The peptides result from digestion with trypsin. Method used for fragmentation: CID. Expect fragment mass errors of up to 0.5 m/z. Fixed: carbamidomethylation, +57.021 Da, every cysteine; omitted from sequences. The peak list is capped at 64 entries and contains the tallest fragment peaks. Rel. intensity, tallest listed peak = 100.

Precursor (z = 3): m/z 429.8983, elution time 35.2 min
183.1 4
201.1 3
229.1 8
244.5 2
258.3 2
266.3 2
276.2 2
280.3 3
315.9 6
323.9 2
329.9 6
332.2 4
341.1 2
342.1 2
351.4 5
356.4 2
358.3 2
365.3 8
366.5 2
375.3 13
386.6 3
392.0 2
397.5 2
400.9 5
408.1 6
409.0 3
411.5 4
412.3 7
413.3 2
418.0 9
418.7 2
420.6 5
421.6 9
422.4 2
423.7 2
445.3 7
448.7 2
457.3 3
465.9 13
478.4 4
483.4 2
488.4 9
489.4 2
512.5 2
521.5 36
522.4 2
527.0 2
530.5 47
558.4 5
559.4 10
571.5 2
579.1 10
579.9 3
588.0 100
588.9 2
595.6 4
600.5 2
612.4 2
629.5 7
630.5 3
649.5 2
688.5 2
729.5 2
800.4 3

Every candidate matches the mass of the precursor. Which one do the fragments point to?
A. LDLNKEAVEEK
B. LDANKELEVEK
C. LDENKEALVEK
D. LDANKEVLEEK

C, which is LDENKEALVEK. Compare the matched b and y ions: 6 for A, 7 for B, 20 for C and 5 for D.

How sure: 99%
Ion assignments:
b2 229.1
y2 276.2
y5^2+ 280.3
b6^2+ 365.3
y3 375.3
y8^2+ 465.9
y4 488.4
y4 M+1 489.4
y9-H2O^2+ 521.5
y9^2+ 530.5
y5 559.4
y10-H2O^2+ 579.1
y10^2+ 588.0
b5 600.5
y6 688.5
b6 729.5
b7 800.4